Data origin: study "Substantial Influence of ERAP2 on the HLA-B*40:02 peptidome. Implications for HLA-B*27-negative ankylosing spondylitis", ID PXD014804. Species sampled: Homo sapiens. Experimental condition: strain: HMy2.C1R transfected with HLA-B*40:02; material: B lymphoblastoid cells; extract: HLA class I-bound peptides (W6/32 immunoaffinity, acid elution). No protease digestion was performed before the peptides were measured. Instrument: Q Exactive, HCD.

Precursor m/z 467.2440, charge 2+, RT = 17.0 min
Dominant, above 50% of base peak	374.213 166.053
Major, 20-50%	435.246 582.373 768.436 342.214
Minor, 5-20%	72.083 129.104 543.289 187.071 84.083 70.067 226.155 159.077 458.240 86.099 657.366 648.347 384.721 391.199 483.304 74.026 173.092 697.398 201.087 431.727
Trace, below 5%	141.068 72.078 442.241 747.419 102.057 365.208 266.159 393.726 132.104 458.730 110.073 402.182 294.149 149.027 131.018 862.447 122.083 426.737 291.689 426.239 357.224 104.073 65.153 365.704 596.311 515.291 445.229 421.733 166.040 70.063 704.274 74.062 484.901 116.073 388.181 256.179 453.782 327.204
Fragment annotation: 166.053 -> y1 +M(ox), 294.149 -> y2 +K, 391.199 -> y3 +P, 648.347 -> y5 +RT, 747.419 -> y6 +V, 374.213 -> y6²⁺, 862.447 -> y7 +D, 431.727 -> y7²⁺, 187.071 -> b2 +AD, 442.241 -> b4 +VR, 543.289 -> b5 +T, 768.436 -> b7 +PK, 384.721 -> b7²⁺, 327.204 -> y3-CH4SO, 342.214 -> y6-CH4SO²⁺, 365.208 -> y6-H2O²⁺, 365.704 -> y6-NH3²⁺, 159.077 -> a2, 515.291 -> a5, 435.246 -> p-CH4SO²⁺, 458.240 -> p-H2O²⁺, 458.730 -> p-NH3²⁺, 226.155 -> internal PK, 256.179 -> internal VR, 357.224 -> internal VRT, 483.304 -> internal RTPK
Putative peptide: ADVRTPKM(ox) (prob. 99%)
PTMs: oxidation on M8
Formula: C38H68N12O13S
Theoretical neutral mass: 932.4750 Da
Mass error: -1.6 ppm
Bond coverage: 7 of 7
Protein match: Ferroptosis suppressor protein 1 (AIFM2, Q9BRQ8)
Location: 287-294
Taxon: Homo sapiens
Precursor neutral mass: 932.473 Da
Stretches of unproven order: none